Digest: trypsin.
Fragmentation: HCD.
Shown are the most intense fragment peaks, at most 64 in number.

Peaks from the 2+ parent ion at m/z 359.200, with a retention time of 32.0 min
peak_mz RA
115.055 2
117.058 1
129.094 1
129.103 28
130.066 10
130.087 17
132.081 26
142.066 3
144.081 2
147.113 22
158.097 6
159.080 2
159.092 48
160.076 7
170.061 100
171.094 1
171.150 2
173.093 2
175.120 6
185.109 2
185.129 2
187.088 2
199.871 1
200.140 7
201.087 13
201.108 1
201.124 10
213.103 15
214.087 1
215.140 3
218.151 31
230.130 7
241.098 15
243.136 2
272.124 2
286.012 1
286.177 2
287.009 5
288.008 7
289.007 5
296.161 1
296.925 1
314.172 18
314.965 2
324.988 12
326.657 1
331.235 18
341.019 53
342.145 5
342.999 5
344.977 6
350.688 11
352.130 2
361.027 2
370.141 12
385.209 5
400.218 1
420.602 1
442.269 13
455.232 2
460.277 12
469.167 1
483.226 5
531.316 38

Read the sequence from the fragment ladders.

Precursor m/z 359.200 at 2+ works out to 716.385 Da neutral mass.

Series: y; read from: C-terminus; start: water plus a proton (19.018):
y1 147.113: +128.095 = K
y2 218.151: +71.038 = A
y3 331.235: +113.084 = L/I
y4 460.277: +129.042 = E
y5 531.316: +71.039 = A
Difference between MH+ and the last y ion: 186.08 = W

For the matched peptide, WAEIAK, the calculated mass is 716.386 Da. Caveat: nothing in these steps tells L from I.

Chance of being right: 0.98
Fragment ions:
- y1-H2O, 129.103
- y1-NH3, 130.087
- y1, 147.113
- W immonium, 159.092
- y2-H2O, 200.140
- y2-NH3, 201.124
- y2, 218.151
- a2, 230.130
- AEI-H2O internal, 296.161
- AEI internal, 314.172
- y3, 331.235
- p-NH3(2+), 350.688
- AEIA internal, 385.209
- y4-H2O, 442.269
- y4, 460.277
- y5, 531.316